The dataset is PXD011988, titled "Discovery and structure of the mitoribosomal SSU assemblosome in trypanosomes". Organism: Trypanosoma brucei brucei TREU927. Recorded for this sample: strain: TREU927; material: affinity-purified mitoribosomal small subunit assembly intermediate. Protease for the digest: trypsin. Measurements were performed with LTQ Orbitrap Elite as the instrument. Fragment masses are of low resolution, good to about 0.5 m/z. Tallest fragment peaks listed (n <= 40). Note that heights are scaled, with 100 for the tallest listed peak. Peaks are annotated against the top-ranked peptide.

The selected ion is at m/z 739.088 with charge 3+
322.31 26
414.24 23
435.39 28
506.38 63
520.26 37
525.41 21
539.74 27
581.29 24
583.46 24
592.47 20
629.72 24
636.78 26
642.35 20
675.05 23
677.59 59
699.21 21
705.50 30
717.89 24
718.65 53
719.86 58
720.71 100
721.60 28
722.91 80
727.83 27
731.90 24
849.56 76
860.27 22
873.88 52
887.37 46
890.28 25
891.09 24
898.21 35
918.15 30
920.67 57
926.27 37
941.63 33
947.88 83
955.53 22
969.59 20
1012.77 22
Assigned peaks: 322.31 -> y2, 435.39 -> y3, 506.38 -> y4, 849.56 -> y7, 920.67 -> y8, 955.53 -> b9, 947.88 -> b18++, 675.05 -> b13-H2O++
Putative peptide: FKPLALGEVINLAEDVAIFR, fairly high, 90%
PTMs: none
Elemental formula: C104H167N25O28
Calculated mass: 2214.2412 Da
Share of listed intensity explained: 26%
Bond coverage: 6 of 19
Organism: Trypanosoma brucei